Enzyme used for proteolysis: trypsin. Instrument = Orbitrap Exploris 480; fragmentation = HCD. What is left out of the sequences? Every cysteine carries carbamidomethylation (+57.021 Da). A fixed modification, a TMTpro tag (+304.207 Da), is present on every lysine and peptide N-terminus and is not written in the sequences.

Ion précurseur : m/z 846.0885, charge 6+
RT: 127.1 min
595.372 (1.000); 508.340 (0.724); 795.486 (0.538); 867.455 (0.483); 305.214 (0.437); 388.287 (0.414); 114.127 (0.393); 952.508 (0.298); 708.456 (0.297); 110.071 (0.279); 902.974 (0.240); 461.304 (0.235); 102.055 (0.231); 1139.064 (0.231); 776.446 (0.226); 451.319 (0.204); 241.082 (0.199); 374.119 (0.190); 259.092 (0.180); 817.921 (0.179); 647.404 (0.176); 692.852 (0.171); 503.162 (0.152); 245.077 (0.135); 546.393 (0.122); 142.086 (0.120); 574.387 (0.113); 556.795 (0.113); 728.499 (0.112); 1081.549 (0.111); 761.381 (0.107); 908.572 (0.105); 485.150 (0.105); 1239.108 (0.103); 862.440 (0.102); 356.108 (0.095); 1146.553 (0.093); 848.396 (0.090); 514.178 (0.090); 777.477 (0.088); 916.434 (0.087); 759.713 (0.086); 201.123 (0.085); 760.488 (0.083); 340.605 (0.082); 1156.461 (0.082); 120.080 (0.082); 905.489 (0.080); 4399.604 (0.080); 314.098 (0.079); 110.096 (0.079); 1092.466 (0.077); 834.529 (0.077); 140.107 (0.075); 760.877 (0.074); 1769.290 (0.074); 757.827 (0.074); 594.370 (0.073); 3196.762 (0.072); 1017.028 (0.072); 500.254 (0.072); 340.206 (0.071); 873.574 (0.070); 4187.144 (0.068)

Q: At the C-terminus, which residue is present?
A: Lysine [K].

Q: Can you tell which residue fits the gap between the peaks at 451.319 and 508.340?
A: The step is 57.021; glycine (G) has residue mass 57.021 and matches it.

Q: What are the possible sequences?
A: CGSGPVHISGQHLVAVEEDAES(+79.97)EDEEEEDVKLLSISGK [confident, 99%]

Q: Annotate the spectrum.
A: y3 at 595.37, y2 at 508.34, y5 at 795.49, b14++ at 867.46, intact tag at 305.21, b16++ at 952.51, y4 at 708.46, imm. H at 110.07, b15++ at 902.97, imm. E at 102.06, b19++ at 1139.06, int. EDVK at 776.45, y1 at 451.32, int. EE-H2O at 241.08, int. EED at 374.12, int. EE at 259.09, b13++ at 817.92, int. DVK at 647.40, b11++ at 692.85, int. EDEE at 503.16, int. ED at 245.08, int. KL at 546.39, b8++ at 556.80, b18++ at 1081.55, b12++ at 761.38, y6 at 908.57, b21++ at 1239.11, b6 at 862.44, int. EED-H2O at 356.11, y25+++ at 1146.55, y5-H2O at 777.48, b19+++ at 759.71, int. IS at 201.12, int. DVKL at 760.49, b27+++ at 1092.47, y10++ at 834.53, b17++ at 1017.03, b7++ at 500.25

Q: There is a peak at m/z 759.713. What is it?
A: The ion b19+++ gives the peak at m/z 759.713; it corresponds to the first 19 residues (CGSGPVHISGQHLVAVEED), charge 3+.

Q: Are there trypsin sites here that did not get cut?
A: 1, C-terminal to K31.